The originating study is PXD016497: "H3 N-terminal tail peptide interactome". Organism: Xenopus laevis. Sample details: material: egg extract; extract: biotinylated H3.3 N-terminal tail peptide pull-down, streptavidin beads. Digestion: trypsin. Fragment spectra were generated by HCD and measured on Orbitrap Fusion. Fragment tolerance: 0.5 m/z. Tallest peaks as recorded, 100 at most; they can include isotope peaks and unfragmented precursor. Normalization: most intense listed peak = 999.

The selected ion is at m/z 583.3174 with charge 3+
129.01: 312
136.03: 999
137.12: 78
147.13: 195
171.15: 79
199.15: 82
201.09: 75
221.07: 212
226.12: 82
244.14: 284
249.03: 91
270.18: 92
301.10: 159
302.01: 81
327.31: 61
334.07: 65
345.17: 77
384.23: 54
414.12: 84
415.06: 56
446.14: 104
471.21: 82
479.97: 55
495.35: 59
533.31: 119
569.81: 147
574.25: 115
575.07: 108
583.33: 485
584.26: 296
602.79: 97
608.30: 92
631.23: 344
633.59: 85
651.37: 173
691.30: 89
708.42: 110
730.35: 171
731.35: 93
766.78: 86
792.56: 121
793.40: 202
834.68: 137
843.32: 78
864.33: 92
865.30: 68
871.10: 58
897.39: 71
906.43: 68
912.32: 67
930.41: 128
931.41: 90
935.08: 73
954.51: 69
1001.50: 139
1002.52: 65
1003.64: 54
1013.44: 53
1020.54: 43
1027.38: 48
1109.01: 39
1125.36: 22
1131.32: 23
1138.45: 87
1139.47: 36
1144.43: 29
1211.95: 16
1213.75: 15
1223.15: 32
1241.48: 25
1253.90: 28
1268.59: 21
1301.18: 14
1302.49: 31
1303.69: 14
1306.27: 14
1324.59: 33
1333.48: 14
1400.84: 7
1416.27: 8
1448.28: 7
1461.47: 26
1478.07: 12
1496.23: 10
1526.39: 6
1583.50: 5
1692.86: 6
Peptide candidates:
1. YGLIYHASLVGQTTPK, probability 99%
Monoisotopic mass: 1746.9305 Da; Intensity explained: 50%; Measured neutral mass: 1746.930 Da
Assigned peaks:
| m/z | ion |
|---|---|
| 129.01 | y1-H2O |
| 136.03 | imm Y |
| 147.13 | y1 |
| 221.07 | b2 |
| 226.12 | y2-H2O |
| 244.14 | y2 |
| 334.07 | b3 |
| 345.17 | y3 |
| 446.14 | y4 |
| 569.81 | y11++ |
| 574.25 | y5 |
| 631.23 | y6 |
| 651.37 | y12++ |
| 730.35 | y7 |
| 731.35 | y7 13C |
| 793.40 | y15++ |
| 843.32 | y8 |
| 930.41 | y9 |
| 931.41 | y9 13C |
| 1001.50 | y10 |
| 1002.52 | y10 13C |
| 1138.45 | y11 |
| 1139.47 | y11 13C |
| 1302.49 | b12 |